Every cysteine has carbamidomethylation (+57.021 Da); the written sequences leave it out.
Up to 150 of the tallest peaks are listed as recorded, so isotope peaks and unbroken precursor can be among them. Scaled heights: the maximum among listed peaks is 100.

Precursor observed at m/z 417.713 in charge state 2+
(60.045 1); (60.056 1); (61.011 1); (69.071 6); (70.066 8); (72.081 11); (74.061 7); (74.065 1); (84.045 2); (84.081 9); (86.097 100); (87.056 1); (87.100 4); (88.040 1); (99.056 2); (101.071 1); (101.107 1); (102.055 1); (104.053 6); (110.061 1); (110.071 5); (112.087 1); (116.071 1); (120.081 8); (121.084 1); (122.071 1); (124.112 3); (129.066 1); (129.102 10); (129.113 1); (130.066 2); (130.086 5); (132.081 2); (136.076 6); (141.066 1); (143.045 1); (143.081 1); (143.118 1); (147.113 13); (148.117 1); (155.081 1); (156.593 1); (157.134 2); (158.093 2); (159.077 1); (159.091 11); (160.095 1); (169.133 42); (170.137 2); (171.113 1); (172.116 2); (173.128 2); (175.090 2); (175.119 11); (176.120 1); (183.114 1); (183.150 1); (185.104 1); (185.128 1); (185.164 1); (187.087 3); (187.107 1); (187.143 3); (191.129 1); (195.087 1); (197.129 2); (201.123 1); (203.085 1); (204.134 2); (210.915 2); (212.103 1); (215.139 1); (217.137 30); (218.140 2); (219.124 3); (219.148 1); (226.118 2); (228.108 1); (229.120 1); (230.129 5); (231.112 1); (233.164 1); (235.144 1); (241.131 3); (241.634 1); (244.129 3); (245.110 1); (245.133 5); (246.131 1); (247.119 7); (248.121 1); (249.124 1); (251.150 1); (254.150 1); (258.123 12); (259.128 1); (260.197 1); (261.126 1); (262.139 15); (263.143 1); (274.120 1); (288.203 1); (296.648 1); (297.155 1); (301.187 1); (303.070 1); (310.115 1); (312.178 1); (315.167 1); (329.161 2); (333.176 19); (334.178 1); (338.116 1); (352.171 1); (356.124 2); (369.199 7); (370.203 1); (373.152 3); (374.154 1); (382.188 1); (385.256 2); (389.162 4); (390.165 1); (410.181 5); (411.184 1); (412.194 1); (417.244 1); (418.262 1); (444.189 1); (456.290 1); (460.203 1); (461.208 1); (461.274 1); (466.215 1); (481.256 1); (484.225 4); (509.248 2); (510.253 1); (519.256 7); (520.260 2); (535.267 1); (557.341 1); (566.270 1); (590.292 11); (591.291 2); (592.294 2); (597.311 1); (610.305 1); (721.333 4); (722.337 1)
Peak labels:
- 147.113: y1
- 262.139: y2
- 333.176: y3
- 519.256: y4
- 590.292: y5
- 721.333: y6
- 245.133: b2
- 129.102: y1-H2O
- 130.086: y1-NH3
- 244.129: y2-H2O
- 245.110: y2-NH3
- 315.167: y3-H2O
- 217.137: a2
- 175.090: MA-CO internal
- 203.085: MA internal
- 230.129: AW-CO internal
- 258.123: AW internal
- 329.161: AWA internal
- 373.152: WAD internal
- 389.162: MAW internal
- 444.189: AWAD internal
- 460.203: MAWA internal
- 84.081: imm(K-NH3)
- 86.097: imm(L/I)
- 88.040: imm(D)
- 101.107: imm(K)
- 104.053: imm(M)
- 159.091: imm(W)
- 87.100: imm(L/I) iso1
- 148.117: y1 iso1
- 160.095: imm(W) iso1
- 218.140: a2 iso1
- 259.128: AW internal iso1
- 263.143: y2 iso1
- 334.178: y3 iso1
- 374.154: WAD internal iso1
- 390.165: MAW internal iso1
- 461.208: MAWA internal iso1
- 520.260: y4 iso1
- 591.291: y5 iso1
- 592.294: y5 iso2
- 722.337: y6 iso1
Sequence: IMAWADK
Match confidence: very strong, 99%
Chemical formula: C38H59N9O10S | Bonds covered: 6 of 6 | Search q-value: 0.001

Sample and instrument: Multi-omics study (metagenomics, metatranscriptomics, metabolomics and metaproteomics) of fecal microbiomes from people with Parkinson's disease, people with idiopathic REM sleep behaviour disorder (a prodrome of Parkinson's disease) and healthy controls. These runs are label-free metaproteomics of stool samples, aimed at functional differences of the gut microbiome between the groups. Experimental condition: organism: human gut metagenome; material: feces. The proteins were cleaved with trypsin. The mass spectrometer used for acquisition was Q Exactive HF.